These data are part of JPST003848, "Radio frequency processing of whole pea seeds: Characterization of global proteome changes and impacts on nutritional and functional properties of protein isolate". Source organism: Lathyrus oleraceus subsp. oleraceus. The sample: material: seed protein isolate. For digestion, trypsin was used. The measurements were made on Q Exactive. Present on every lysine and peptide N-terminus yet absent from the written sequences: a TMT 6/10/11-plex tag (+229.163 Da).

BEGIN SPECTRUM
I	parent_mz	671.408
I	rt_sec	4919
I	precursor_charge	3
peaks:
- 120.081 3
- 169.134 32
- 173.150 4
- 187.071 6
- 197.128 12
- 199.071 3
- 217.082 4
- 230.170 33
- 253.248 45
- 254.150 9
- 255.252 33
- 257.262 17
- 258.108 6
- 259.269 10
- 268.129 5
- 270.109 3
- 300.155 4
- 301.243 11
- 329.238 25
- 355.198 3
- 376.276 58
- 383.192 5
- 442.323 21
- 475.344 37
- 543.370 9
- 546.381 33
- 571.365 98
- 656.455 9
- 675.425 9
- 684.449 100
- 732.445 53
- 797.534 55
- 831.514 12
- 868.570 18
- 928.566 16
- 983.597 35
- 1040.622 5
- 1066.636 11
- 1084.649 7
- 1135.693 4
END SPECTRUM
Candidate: VIEILADTPVGEAVK
Estimated confidence: high
Runners-up: none
Monoisotopic mass: 2011.1971 Da | Explained intensity: 85% | Bond coverage: 14 of 14 | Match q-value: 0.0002 | Source protein: SNF1- protein kinase regulatory subunit gamma-1-like (KIW84_023623, A0A9D5BC72) | Position in protein: 63-77 | Precursor neutral mass: 2011.202 Da | Order taken from the database: none
Marked peaks: y1+ 376.276, y2+ 475.344, y3+ 546.381, y4+ 675.425, y5+ 732.445, y6+ 831.514, y7+ 928.566, b1+ 329.238, b2+ 442.323, b3+ 571.365, b4+ 684.449, b5+ 797.534, b6+ 868.570, b7+ 983.597, b8+ 1084.649, b8-H2O+ 1066.636, a1+ 301.243, a3+ 543.370, a4+ 656.455, internal PV-CO 169.134, internal AD 187.071, internal PV 197.128, internal DT-H2O 199.071, internal DT 217.082, internal PVG 254.150, internal GEA 258.108, internal LAD 300.155, internal TPVG 355.198, internal PVGE 383.192, tag ion 230.170